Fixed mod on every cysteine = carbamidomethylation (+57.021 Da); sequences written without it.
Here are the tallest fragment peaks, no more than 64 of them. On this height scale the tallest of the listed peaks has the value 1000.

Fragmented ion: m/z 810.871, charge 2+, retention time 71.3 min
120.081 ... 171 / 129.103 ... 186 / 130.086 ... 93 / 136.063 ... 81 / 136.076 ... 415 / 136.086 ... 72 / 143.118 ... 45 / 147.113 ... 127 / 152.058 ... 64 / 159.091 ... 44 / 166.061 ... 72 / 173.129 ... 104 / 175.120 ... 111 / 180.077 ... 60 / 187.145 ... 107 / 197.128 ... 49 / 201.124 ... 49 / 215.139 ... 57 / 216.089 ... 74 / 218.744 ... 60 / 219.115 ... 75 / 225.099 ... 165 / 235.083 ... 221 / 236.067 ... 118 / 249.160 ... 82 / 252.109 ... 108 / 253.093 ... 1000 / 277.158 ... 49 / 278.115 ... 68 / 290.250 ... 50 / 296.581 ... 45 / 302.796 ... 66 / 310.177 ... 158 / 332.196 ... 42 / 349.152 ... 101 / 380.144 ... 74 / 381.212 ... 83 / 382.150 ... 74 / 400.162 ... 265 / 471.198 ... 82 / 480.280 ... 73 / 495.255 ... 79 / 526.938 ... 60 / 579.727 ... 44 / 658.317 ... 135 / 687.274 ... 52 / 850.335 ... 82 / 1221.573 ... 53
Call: N(deam)HFASEYIYNAYK [0.99]
Modifications: deamidation on N1; Elemental formula: C76H101N17O23; Calculated mass: 1619.7256 Da; Protein match: Aldehyde-alcohol dehydrogenase (adhE, B4EXR9); Location: 69-81; Organism: Proteus mirabilis; Order not shown by the fragments: N1-H2, S5-E6
Fragment annotation:
imm(F) 120.08
y1-H2O 129.10
y1-NH3 130.09
imm(Y) 136.08
y1 147.11
internal-FA 219.12
a2 225.10
b2-H2O 235.08
b2-NH3 236.07
b2 253.09
internal-YN 278.12
y2 310.18
internal-YNA 349.15
internal-SEY 380.14
y3 381.21
b3-H2O 382.15
b3 400.16
b4 471.20
y4 495.26
y5 658.32
b6 687.27
b7 850.34
y10 1221.57

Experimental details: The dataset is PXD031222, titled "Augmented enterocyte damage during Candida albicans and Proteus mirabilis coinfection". The study covers Candida albicans and Proteus mirabilis HI4320. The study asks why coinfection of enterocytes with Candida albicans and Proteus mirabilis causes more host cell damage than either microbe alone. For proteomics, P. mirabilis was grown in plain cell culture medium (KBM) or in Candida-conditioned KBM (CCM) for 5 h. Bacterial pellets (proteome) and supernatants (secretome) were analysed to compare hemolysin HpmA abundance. Recorded for this sample: strain: HI4320; medium: KBM cell culture medium; treatment: none (unconditioned medium); time: 5 h. Digested with trypsin. Measured on Q Exactive HF.